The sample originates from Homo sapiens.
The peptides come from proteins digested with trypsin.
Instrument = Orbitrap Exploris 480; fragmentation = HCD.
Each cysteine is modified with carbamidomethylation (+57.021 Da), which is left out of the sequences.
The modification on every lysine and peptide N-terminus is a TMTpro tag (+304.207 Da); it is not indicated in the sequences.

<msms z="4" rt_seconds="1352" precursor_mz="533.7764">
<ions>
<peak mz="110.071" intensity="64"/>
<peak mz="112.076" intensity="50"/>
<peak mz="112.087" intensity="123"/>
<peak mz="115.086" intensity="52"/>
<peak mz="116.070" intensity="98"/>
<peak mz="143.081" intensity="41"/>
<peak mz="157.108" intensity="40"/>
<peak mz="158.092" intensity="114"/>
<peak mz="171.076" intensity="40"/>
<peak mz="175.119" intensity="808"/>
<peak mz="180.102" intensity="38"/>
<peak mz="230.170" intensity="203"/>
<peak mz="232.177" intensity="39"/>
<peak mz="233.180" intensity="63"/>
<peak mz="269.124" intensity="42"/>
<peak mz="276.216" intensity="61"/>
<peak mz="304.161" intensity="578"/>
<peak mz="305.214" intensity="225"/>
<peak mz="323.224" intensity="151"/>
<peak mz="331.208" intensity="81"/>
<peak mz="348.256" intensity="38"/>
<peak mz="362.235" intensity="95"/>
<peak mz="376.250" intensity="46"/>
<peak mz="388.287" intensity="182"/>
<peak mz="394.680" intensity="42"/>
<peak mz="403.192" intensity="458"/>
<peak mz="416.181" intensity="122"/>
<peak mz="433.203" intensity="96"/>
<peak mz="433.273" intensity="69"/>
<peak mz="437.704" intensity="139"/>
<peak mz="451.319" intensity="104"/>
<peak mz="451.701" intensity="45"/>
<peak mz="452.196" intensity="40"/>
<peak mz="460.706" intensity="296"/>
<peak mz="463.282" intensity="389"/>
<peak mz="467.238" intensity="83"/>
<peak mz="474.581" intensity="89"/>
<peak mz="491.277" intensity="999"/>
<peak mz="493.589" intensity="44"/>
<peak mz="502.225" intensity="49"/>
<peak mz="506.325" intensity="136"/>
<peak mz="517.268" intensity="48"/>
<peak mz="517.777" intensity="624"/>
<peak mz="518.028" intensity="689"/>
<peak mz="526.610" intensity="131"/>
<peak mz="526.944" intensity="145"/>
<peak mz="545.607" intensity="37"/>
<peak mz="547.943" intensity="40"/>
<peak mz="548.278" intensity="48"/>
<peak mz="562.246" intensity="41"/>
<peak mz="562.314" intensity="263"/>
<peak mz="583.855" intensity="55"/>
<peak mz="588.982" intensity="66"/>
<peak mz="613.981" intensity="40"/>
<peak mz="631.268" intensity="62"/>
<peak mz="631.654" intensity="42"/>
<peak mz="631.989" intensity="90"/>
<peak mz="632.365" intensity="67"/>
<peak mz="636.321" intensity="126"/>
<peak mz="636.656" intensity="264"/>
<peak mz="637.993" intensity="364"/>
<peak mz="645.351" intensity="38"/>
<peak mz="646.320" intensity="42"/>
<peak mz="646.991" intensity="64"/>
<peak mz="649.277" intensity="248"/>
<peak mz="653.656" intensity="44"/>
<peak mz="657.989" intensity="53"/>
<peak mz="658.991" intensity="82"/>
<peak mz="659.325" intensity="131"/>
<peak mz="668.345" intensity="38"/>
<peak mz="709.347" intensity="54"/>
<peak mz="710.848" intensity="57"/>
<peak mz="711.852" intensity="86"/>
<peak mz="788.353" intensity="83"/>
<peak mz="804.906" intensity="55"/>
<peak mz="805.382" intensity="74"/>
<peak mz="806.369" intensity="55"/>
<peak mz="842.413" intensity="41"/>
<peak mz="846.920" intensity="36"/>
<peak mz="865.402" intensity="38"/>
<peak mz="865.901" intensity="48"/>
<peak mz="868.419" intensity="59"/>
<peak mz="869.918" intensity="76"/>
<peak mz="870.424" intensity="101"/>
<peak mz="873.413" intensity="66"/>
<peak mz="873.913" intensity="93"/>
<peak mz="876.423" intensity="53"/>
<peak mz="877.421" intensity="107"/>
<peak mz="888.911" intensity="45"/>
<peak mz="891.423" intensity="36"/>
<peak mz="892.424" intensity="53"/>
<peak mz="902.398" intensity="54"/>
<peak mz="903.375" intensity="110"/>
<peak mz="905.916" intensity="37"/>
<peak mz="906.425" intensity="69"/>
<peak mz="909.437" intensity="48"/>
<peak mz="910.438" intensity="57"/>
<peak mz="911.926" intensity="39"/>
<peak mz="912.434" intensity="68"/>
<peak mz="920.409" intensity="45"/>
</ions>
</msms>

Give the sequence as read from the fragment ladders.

The uncharged mass of the precursor at m/z 533.7764 (4+) is 2131.076 Da.

y ladder as read from the C-terminus, with water plus a proton (19.018) as the base:
y1 175.119: +156.101 = R
y2 304.161: +129.042 = E
y3 433.203: +129.042 = E
y4 562.246: +129.043 = E
y5 649.277: +87.031 = S
y6 805.382: +156.105 = R
y7 920.409: +115.027 = D
What is left from the last y ion to MH+: 1211.67 = a gap (residues unknown)

b ladder, read from the N-terminal end, beginning with a proton (1.007):
b1 376.250: +375.243 = A with the terminal +304.21
b2 491.277: +115.027 = D
b3 562.314: +71.037 = A
b4 709.347: +147.033 = M(+15.99)

The complement of y 920.409 lies 503.34 from b 709.347: a mass that would fit A + K(+304.21)

Together the steps give ADAM(ox)[503.34]DRSEEER, with each open stretch written as its mass.

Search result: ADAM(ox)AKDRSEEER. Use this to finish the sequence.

Gap 503.34 -> AK(tmtpro) (503.339)
Total: 2131.082 Da calculated, 2131.076 Da from the precursor.

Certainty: 0.99
Marked peaks: imm. R-NH3 at 112.087 | y1-H2O+ at 157.108 | y1-NH3+ at 158.092 | y1+ at 175.119 | y2+ at 304.161 | cleaved tag at 305.214 | a1+ at 348.256 | b1+ at 376.250 | y6-NH3++ at 394.680 | y6++ at 403.192 | y3-NH3+ at 416.181 | y3+ at 433.203 | y7-H2O++ at 451.701 | y7-NH3++ at 452.196 | y7++ at 460.706 | a2+ at 463.282 | b2+ at 491.277 | internal-RSEE at 502.225 | p-CH4SO++++ at 517.777 | p-CH4SO++++ isotope at 518.028 | y11+++ at 547.943 | y11+++ isotope at 548.278 | y4+ at 562.246 | b3+ at 562.314 | y5-H2O+ at 631.268 | b4-CH4SO+ at 645.351 | y5+ at 649.277 | y8-NH3++ at 668.345 | b4+ at 709.347 | y6-NH3+ at 788.353 | y6+ at 805.382 | y12-H2O++ at 869.918 | y12-H2O++ isotope at 870.424 | y7-H2O+ at 902.398 | y7-NH3+ at 903.375 | y7+ at 920.409